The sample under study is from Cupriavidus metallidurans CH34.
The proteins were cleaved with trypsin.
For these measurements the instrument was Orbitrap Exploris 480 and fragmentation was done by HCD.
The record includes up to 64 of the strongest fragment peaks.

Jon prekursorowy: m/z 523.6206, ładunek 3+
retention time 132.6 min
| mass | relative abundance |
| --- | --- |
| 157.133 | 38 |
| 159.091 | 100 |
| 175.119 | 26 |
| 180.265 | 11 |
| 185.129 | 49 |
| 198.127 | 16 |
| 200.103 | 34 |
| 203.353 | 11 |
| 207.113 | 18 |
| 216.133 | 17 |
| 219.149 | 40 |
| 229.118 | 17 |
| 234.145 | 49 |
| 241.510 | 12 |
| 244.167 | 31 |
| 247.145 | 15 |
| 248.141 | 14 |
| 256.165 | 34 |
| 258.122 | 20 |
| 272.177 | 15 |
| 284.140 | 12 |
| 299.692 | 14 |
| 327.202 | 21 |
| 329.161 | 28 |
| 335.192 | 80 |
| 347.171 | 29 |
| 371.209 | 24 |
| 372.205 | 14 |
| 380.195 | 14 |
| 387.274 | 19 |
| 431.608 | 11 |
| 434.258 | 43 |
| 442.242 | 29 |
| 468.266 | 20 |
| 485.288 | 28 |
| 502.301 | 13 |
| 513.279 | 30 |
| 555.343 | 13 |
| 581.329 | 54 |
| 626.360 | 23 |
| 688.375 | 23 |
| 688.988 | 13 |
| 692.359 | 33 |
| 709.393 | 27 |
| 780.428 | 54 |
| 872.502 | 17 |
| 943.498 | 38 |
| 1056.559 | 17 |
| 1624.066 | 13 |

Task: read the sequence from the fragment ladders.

The precursor m/z of 523.6206 at charge 3+ translates to a neutral mass of 1567.840 Da.

y series, read from the C-terminus, starting from water plus a proton (19.018):
y2 234.145: +215.127 = tentatively K + S, order unknown
y3 335.192: +101.047 = T
y4 434.258: +99.066 = V
y5 581.329: +147.071 = F
y6 709.393: +128.064 = Q
y7 780.428: +71.035 = A
y8 943.498: +163.070 = Y
What is left from the last y ion to MH+: 625.35 = residues left unassigned

Reading the b ions from the N-terminus, with a proton (1.007) as the start:
b2 185.129: +184.122 = tentatively A + L/I, order unknown
b3 256.165: +71.036 = A
b4 327.202: +71.037 = A
b5 513.279: +186.077 = W
b6 626.360: +113.081 = L/I

The steps fix {184.122}AAWLYAQFVT{215.127}, where a mass stands for residues that they leave open. L stands for leucine or isoleucine, which have the same mass.

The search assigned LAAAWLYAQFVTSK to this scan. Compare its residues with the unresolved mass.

184.122 Da is LA, whose residues add up to 184.121.
215.127 Da is SK, whose residues add up to 215.127.
The peptide's calculated mass is 1567.840 Da.

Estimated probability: 0.99
Interpreted peaks: 157.133 (a2), 159.091 (immonium W), 185.129 (b2), 200.103 (AQ internal), 216.133 (y2-H2O), 219.149 (FV-CO internal), 234.145 (y2), 247.145 (FV internal), 256.165 (b3), 258.122 (AW internal), 327.202 (b4), 329.161 (AAW internal), 335.192 (y3), 347.171 (AQF internal), 371.209 (AWL internal), 434.258 (y4), 442.242 (AAWL internal), 485.288 (a5), 513.279 (b5), 581.329 (y5), 626.360 (b6), 692.359 (y6-NH3), 709.393 (y6), 780.428 (y7), 943.498 (y8), 1056.559 (y9)